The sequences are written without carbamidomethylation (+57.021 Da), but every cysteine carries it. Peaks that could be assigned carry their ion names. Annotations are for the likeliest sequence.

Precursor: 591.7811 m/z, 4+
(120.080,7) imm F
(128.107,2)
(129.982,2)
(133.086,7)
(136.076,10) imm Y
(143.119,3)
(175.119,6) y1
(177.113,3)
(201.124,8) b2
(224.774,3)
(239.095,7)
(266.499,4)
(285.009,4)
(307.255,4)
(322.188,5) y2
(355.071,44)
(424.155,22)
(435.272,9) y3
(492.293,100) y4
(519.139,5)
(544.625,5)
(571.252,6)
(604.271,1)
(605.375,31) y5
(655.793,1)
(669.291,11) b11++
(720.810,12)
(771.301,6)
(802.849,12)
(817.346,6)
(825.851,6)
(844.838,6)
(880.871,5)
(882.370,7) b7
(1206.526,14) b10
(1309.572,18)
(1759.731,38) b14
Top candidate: VTEQES(+79.97)KPVQMMYQIGLFR
Assignment confidence: medium, 75%
Runners-up: VTEQESKPVQMMY(+79.97)QIGLFR [very low, 5%]
Too few site-determining ions to place the modification firmly.
From protein: Ovalbumin (SERPINB14, P01012); Species: Gallus gallus; Neutral mass: 2363.095 Da

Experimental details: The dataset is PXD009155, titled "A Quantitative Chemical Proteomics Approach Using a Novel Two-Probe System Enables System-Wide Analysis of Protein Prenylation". Species in the dataset: Homo sapiens and Mus musculus. The proteins had been digested by trypsin. Acquisition instrument: Q Exactive.